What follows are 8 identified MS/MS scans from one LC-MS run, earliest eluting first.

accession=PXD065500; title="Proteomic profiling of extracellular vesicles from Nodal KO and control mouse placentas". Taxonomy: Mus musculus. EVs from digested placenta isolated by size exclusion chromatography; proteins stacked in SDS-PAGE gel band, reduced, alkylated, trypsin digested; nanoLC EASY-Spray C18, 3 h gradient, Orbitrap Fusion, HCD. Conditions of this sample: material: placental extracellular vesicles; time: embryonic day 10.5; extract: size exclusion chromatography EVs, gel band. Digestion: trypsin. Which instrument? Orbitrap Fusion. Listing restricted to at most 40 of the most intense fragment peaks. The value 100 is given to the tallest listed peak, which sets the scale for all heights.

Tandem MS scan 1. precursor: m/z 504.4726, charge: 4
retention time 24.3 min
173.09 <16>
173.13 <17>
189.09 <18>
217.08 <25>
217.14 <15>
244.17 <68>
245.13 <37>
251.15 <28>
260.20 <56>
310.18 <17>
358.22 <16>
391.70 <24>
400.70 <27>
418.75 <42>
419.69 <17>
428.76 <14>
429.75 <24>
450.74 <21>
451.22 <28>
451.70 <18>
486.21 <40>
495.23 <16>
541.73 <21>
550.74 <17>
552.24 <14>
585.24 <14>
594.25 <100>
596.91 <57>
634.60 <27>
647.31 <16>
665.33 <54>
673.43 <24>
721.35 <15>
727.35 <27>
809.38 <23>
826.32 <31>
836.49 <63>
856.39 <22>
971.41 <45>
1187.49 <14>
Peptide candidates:
- IIHEDGYSEDEC[+58.0055]KQYK, probability 0.90
From protein: Guanine nucleotide-binding protein G(i) subunit alpha-3 (Gnai3, Q9DC51)
Marked peaks: 189.09 (internal SE-CO), 217.08 (internal SE), 251.15 (internal IH), 310.18 (y2), 419.69 (y6-H2O++), 486.21 (y7++), 495.23 (internal IHED), 541.73 (y8-H2O++), 550.74 (y8++), 585.24 (y9-H2O++), 594.25 (y9++), 596.91 (y14+++), 634.60 (y15+++), 647.31 (b6-H2O), 665.33 (b6), 727.35 (y5), 826.32 (y13++), 856.39 (y6), 971.41 (y7), 1187.49 (y9)

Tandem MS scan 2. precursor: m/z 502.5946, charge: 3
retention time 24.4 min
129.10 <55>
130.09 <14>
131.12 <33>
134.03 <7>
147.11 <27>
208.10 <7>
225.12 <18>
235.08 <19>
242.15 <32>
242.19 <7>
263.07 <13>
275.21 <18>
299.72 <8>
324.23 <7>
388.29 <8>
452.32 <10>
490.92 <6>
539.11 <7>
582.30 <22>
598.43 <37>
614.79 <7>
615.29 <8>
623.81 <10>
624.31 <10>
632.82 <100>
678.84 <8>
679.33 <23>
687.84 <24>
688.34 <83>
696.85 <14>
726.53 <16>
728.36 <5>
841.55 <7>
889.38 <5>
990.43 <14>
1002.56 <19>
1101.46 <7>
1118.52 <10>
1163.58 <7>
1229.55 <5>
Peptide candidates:
- LQTC[+58.0055]C[+58.0055]DKPLLKK, probability 0.90
From protein: Albumin (Alb, P07724)
Marked peaks: 129.10 (y1-H2O), 130.09 (y1-NH3), 147.11 (y1), 225.12 (b2-NH3), 235.08 (internal TC[+58.0055]-CO), 242.15 (b2), 242.19 (internal LK), 263.07 (internal TC[+58.0055]), 275.21 (y2), 299.72 (y5++), 324.23 (internal PLL), 388.29 (y3), 452.32 (internal KPLL), 539.11 (internal TC[+58.0055]C[+58.0055]D), 582.30 (y9++), 598.43 (y5), 623.81 (y10-H2O++), 624.31 (y10-NH3++), 632.82 (y10++), 687.84 (y11-H2O++), 688.34 (y11-NH3++), 696.85 (y11++), 726.53 (y6), 841.55 (y7), 1002.56 (y8), 1101.46 (b9-NH3), 1163.58 (y9)

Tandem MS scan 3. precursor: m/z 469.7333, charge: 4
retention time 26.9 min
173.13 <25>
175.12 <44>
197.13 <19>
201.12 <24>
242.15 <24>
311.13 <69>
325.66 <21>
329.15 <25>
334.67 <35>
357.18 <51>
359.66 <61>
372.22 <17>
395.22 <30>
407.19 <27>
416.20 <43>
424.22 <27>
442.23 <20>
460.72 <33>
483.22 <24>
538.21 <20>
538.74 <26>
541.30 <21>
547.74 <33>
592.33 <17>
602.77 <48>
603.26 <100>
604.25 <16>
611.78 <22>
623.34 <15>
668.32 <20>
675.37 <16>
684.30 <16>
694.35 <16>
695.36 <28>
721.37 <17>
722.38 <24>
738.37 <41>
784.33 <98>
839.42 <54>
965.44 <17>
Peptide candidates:
- EAQLVIQEDEEC[+58.0055]KKR, probability 0.90
From protein: Granzyme E (Gzme, P08884)
Marked peaks: 175.12 (y1), 242.15 (internal QL), 311.13 (b3-H2O), 329.15 (b3), 424.22 (b4-H2O), 442.23 (b4), 483.22 (y7++), 538.74 (y8-H2O++), 541.30 (b5), 547.74 (y8++), 592.33 (y4), 602.77 (y9-H2O++), 603.26 (y9-NH3++), 611.78 (y9++), 668.32 (y10++), 721.37 (y5), 965.44 (y7)

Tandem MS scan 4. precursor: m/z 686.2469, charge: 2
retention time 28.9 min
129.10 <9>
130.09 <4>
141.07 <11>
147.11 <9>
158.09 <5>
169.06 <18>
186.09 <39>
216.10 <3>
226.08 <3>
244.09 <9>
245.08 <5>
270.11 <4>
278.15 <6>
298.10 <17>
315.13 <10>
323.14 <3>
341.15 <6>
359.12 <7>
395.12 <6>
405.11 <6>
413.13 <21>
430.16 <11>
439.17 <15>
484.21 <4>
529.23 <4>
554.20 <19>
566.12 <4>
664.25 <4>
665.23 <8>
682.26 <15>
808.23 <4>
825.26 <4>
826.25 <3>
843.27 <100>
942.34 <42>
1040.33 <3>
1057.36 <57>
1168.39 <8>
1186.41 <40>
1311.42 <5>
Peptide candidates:
- ANEDVC[+58.0055]QDC[+58.0055]MK, probability 0.90
From protein: Prosaposin (Psap, Q61207)
Marked peaks: 129.10 (y1-H2O), 130.09 (y1-NH3), 147.11 (y1), 158.09 (a2), 169.06 (b2-NH3), 186.09 (b2), 216.10 (internal NE-CO), 226.08 (internal NE-H2O), 244.09 (internal NE), 245.08 (internal ED), 278.15 (y2), 298.10 (b3-NH3), 315.13 (b3), 359.12 (internal NED), 405.11 (internal C[+58.0055]QD), 413.13 (b4-NH3), 430.16 (b4), 439.17 (y3), 529.23 (b5), 554.20 (y4), 566.12 (internal C[+58.0055]QDC[+58.0055]), 664.25 (y5-H2O), 665.23 (y5-NH3), 682.26 (y5), 825.26 (y6-H2O), 826.25 (y6-NH3), 843.27 (y6), 942.34 (y7), 1040.33 (y8-NH3), 1057.36 (y8), 1168.39 (y9-H2O), 1186.41 (y9)

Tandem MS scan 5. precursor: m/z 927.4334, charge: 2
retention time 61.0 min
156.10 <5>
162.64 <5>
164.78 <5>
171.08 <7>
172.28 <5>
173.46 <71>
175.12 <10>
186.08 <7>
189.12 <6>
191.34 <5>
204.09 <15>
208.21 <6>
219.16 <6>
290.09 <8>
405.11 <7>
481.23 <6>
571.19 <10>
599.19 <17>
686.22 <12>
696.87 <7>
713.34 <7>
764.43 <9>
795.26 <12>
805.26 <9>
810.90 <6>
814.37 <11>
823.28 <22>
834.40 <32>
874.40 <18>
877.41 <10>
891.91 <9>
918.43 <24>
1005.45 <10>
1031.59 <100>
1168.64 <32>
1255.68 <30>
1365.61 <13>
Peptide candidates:
- ADNC[+58.0055]HSHPAVFSEILR, probability 0.90
From protein: Platelet endothelial cell adhesion molecule (Pecam1, Q08481)
Marked peaks: 175.12 (y1), 571.19 (a5), 599.19 (b5), 686.22 (b6), 696.87 (y12++), 764.43 (y6), 823.28 (b7), 834.40 (y14++), 891.91 (y15++), 918.43 (parent-H2O++), 1031.59 (y9), 1168.64 (y10), 1255.68 (y11)

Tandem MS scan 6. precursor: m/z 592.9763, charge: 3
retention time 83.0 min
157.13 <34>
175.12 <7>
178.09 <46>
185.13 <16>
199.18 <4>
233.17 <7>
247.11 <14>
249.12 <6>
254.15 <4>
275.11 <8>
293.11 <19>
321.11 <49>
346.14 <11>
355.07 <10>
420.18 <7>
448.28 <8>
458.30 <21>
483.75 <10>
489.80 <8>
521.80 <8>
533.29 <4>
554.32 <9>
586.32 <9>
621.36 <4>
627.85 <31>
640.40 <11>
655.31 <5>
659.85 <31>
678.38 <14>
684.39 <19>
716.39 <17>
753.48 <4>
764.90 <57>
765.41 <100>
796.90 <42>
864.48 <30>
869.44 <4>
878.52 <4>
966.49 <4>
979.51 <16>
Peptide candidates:
- ALC[+58.0055]LFEM[+15.9949]PTGVPLRR, probability 0.90
From protein: Diamine oxidase [copper-containing] (Aoc1, Q8JZQ5)
Marked peaks: 157.13 (a2), 175.12 (y1), 185.13 (b2), 254.15 (internal GVP), 346.14 (b3), 448.28 (y8++), 489.80 (y9-CH4SO++), 521.80 (y9++), 554.32 (y10-CH4SO++), 586.32 (y10++), 627.85 (y11-CH4SO++), 659.85 (y11++), 684.39 (y12-CH4SO++), 716.39 (y12++), 764.90 (y13-CH4SO++), 765.41 (y13-CH4SO++ isotope), 796.90 (y13++), 878.52 (y8-NH3)

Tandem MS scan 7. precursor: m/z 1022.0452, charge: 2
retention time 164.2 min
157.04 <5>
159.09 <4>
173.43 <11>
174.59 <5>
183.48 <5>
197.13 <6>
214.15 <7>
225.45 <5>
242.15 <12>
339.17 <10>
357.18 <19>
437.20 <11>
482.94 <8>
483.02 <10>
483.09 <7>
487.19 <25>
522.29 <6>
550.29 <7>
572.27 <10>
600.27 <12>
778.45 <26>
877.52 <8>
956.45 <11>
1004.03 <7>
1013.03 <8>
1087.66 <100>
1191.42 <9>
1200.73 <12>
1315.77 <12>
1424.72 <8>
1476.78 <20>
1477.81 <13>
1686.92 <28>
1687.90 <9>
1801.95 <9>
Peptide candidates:
- QLDPLC[+58.0055]DIPLVGFINSLK, probability 0.90
From protein: U3 small nucleolar RNA-interacting protein 2 (Rrp9, Q91WM3)
Marked peaks: 214.15 (a2), 242.15 (b2), 339.17 (b3-H2O), 357.18 (b3), 437.20 (b4-NH3), 487.19 (internal DPLC[+58.0055]), 550.29 (b5-NH3), 600.27 (internal PLC[+58.0055]DI), 778.45 (y7), 877.52 (y8), 956.45 (b8), 1013.03 (parent-H2O++), 1087.66 (y10), 1200.73 (y11), 1315.77 (y12), 1476.78 (y13), 1477.81 (y13 isotope), 1686.92 (y15), 1687.90 (y15 isotope), 1801.95 (y16)

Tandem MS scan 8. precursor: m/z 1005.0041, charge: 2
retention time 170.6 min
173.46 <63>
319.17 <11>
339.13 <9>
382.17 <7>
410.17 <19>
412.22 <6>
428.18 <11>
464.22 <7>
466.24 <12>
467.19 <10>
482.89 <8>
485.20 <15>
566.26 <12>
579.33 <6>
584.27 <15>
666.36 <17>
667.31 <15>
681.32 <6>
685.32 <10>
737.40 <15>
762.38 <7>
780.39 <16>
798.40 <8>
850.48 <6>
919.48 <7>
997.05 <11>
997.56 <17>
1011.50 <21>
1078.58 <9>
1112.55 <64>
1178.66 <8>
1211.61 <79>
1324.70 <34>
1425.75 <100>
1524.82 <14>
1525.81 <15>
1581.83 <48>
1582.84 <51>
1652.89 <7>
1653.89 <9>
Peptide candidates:
- DGPSAGVTIVTC[+58.0055]LASLFSGR, probability 0.90
From protein: Lon protease homolog 2, peroxisomal (Lonp2, Q9DBN5)
Marked peaks: 319.17 (y3), 339.13 (b4-H2O), 410.17 (b5-H2O), 412.22 (internal PSAGV), 428.18 (b5), 466.24 (y4), 467.19 (b6-H2O), 485.20 (b6), 566.26 (b7-H2O), 579.33 (y5), 584.27 (b7), 666.36 (y6), 667.31 (b8-H2O), 685.32 (b8), 737.40 (y7), 780.39 (b9-H2O), 798.40 (b9), 850.48 (y8), 1011.50 (y9), 1112.55 (y10), 1211.61 (y11), 1324.70 (y12), 1425.75 (y13), 1524.82 (y14), 1525.81 (y14 isotope), 1581.83 (y15), 1582.84 (y15 isotope)